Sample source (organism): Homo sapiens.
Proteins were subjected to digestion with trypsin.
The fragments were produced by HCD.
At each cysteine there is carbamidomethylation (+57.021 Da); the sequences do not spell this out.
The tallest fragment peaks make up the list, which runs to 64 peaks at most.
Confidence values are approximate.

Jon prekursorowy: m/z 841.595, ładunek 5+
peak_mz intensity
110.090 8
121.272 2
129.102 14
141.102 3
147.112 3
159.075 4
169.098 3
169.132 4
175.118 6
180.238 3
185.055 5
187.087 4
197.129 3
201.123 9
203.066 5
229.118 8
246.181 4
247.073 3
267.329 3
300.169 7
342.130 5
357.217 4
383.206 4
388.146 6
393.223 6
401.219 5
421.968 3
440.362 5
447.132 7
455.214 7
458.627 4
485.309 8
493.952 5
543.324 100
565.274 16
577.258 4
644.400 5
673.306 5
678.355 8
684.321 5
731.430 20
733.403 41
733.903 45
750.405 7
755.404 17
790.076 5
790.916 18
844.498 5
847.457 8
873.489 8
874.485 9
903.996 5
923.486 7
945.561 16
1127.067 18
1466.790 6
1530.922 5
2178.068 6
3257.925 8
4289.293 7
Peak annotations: [(175.118, "y1"), (543.324, "y5"), (755.404, "y7"), (733.403, "y13 2+"), (790.916, "y14 2+"), (847.457, "y15 2+"), (903.996, "y16 2+"), (1127.067, "y20 2+"), (300.169, "b2"), (401.219, "b3"), (383.206, "b3-H2O"), (141.102, "internal PA-CO"), (159.075, "internal SA"), (169.098, "internal PA"), (185.055, "internal DS-H2O"), (201.123, "internal LS"), (203.066, "internal DS"), (229.118, "internal DL"), (247.073, "internal DM"), (342.130, "internal DPE"), (447.132, "internal EDDS"), (455.214, "internal LDPE"), (485.309, "internal DLKK"), (733.903, "y13 2+ iso1")]
Candidate: LWTLSAN(deam)DMEDDSMDLIDSDELLDPEDLKKPDPASLR (confidence 65%); LWTLSANDMEDDSMDLIDSDELLDPEDLKKPDPASLR with an M+1 precursor (confidence 25%)
Protein match: Anamorsin (CIAPIN1, Q6FI81); Taxon: Homo sapiens